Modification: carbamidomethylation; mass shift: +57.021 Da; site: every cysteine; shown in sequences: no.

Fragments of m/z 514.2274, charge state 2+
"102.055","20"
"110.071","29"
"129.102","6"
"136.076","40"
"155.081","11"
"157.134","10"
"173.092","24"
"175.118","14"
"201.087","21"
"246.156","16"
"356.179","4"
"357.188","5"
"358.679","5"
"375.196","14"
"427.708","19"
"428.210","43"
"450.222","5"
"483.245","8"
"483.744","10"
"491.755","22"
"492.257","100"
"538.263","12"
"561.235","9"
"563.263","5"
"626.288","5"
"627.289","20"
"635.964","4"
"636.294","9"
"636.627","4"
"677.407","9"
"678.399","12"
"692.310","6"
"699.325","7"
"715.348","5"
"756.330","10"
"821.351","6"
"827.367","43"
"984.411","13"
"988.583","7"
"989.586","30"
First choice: AEAESW[Oxidation]YR
Assignment confidence: medium
Peaks accounted for:
"102.055","20" imm. E
"110.071","29" n/a
"129.102","6" n/a
"136.076","40" imm. Y
"155.081","11" n/a
"157.134","10" n/a
"173.092","24" a2
"175.118","14" y1
"201.087","21" b2
"246.156","16" n/a
"356.179","4" n/a
"357.188","5" n/a
"358.679","5" n/a
"375.196","14" n/a
"427.708","19" n/a
"428.210","43" n/a
"450.222","5" n/a
"483.245","8" n/a
"483.744","10" n/a
"491.755","22" n/a
"492.257","100" n/a
"538.263","12" n/a
"561.235","9" n/a
"563.263","5" n/a
"626.288","5" n/a
"627.289","20" y4
"635.964","4" n/a
"636.294","9" n/a
"636.627","4" n/a
"677.407","9" n/a
"678.399","12" n/a
"692.310","6" n/a
"699.325","7" n/a
"715.348","5" n/a
"756.330","10" y5
"821.351","6" n/a
"827.367","43" y6
"984.411","13" n/a
"988.583","7" n/a
"989.586","30" n/a

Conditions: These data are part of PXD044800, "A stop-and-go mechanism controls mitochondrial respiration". Taxon: Saccharomyces cerevisiae. Conditions of this sample: material: mitochondria. The digest was prepared with trypsin. Data were collected on Orbitrap Exploris 480.